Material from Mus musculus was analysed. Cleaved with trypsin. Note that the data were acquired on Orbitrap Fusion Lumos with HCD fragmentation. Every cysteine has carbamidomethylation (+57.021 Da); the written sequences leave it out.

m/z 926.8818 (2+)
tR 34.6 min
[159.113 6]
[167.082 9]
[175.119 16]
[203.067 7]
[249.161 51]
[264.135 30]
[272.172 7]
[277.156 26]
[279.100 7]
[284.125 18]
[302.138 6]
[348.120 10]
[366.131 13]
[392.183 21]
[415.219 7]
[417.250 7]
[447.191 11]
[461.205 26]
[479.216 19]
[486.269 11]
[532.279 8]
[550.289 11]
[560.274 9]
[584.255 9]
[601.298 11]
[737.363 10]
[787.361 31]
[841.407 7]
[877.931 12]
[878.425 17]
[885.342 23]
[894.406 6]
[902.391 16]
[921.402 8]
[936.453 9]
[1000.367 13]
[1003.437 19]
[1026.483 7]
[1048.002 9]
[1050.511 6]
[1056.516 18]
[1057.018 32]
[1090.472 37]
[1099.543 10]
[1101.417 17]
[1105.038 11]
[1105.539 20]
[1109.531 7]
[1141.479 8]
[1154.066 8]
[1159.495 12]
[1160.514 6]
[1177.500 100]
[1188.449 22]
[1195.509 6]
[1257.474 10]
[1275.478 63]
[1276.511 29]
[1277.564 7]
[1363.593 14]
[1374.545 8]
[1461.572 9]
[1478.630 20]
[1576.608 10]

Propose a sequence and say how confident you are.
LYDSVSSTDGEDS(ph)LER (prob. 99%)

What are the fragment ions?
175.119 → y1
203.067 → int. DS
249.161 → a2
277.156 → b2
279.100 → int. YD
284.125 → int. DSV-H2O
302.138 → int. DSV
348.120 → int. YDS-H2O
366.131 → int. YDS
392.183 → b3
417.250 → y3
461.205 → b4-H2O
479.216 → b4
486.269 → y4-H3PO4
560.274 → b5-H2O
601.298 → y5-H3PO4
787.361 → y7-H3PO4
885.342 → y7
902.391 → y8-H3PO4
1000.367 → y8
1003.437 → y9-H3PO4
1090.472 → y10-H3PO4
1101.417 → y9
1177.500 → y11-H3PO4
1188.449 → y10
1257.474 → y11-H2O
1275.478 → y11
1363.593 → y13-H3PO4
1374.545 → y12
1461.572 → y13
1478.630 → y14-H3PO4
1576.608 → y14